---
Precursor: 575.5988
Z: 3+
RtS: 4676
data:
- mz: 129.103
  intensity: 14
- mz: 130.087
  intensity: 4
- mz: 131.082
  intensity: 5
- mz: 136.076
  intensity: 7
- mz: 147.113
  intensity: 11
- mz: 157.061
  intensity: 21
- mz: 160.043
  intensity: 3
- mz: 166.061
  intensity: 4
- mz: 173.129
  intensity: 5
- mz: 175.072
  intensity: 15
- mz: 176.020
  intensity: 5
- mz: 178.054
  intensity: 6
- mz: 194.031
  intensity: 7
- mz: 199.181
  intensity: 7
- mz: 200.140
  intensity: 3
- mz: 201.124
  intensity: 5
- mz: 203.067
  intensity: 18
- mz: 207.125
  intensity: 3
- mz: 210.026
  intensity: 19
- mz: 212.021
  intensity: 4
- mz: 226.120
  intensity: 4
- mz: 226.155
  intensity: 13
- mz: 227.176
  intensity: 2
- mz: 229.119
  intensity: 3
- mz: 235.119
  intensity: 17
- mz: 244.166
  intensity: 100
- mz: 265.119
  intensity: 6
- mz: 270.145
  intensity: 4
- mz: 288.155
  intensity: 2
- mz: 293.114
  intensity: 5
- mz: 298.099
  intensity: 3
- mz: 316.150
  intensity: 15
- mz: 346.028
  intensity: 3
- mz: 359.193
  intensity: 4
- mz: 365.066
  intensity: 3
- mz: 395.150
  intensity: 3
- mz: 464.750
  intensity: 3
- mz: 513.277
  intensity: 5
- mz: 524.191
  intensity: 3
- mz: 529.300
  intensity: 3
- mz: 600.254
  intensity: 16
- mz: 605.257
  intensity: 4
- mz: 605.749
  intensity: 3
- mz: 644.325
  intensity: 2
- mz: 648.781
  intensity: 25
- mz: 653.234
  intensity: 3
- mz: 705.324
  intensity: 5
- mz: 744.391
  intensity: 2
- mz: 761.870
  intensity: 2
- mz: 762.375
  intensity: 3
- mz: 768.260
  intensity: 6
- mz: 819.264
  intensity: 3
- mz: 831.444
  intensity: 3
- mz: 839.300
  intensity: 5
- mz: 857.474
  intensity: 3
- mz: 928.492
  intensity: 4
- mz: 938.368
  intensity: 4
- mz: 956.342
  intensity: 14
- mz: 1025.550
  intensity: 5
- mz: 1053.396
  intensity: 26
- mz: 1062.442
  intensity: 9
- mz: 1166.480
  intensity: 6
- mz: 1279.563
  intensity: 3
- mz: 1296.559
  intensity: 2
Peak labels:
y(1) 147.113
y(2) 244.166
y(3) 359.193
y(5) 529.300
y(6) 644.325
y(9) 1062.442
y(10)²⁺ 600.254
y(11) 1296.559
y(11)²⁺ 648.781
y(12)²⁺ 705.324
y(13)²⁺ 761.870
b(2) 203.067
b(3) 316.150
y(1)-H2O 129.103
y(1)-NH3 130.087
y(2)-H2O 226.155
a(2) 175.072
a(3) 288.155
int(IL-CO) 199.181
int(DI-CO) 201.124
int(PH-CO) 207.125
int(IL) 227.176
int(DI) 229.119
int(PH) 235.119
int(HC[Carbamidomethyl]) 298.099
int(PHC[Carbamidomethyl]) 395.150
int(PHC[Carbamidomethyl]E) 524.191
int(PHC[Carbamidomethyl]EE) 653.234
int(PHC[Carbamidomethyl]EED) 768.260
y(13)²⁺+i 762.375
Peptide: SDILPHC[Carbamidomethyl]EEDAVDPK, confident
Precursor error: +1.3 ppm; Share of listed intensity explained: 61%; Backbone bonds with an ion: 10 of 14; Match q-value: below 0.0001; Observed mass: 1723.775 Da; Residues whose order the peaks leave open: S1-D2, C7-E9, A11-V12

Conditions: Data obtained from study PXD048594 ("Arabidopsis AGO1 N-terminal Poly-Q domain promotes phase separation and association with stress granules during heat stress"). The sample analysed here came from Arabidopsis thaliana. Peptides were produced with trypsin as the protease. The spectra were recorded on Q Exactive Plus.